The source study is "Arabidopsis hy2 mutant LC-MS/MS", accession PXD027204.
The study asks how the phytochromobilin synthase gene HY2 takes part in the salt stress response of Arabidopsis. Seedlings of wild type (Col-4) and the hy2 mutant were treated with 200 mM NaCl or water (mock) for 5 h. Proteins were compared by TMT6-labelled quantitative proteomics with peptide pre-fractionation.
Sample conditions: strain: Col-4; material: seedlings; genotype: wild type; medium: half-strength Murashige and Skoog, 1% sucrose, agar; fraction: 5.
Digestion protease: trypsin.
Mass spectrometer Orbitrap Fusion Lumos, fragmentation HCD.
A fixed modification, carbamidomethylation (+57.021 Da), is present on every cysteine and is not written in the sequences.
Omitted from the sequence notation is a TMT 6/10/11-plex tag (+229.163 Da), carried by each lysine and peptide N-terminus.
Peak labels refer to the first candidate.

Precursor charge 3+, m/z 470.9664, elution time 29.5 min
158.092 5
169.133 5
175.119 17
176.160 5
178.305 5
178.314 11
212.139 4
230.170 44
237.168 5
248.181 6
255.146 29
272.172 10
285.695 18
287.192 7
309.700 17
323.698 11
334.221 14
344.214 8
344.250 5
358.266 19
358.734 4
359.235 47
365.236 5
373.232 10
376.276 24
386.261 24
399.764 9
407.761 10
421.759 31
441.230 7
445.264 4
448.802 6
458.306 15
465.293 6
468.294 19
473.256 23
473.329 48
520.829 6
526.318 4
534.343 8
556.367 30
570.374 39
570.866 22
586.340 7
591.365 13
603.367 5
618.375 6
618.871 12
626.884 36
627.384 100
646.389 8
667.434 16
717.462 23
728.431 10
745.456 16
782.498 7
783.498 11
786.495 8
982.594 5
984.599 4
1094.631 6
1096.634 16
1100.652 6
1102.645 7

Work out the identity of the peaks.
175.119: y1 | 272.172: y2 | 468.294: y4 | 534.343: y7 2+ | 344.214: b1 | 473.256: b2 | 586.340: b3 | 520.829: b5 2+ | 158.092: y1-NH3 | 255.146: y2-NH3 | 445.264: a2 | 465.293: parent-NH3 3+ | 230.170: intact tag

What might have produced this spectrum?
{"NELKPVPR": "99%"}

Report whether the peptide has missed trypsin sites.
No site was missed.

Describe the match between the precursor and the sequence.
+0.9 ppm, based on a calculated m/z of 470.9660.

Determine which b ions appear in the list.
b1, b2, b3 and b5.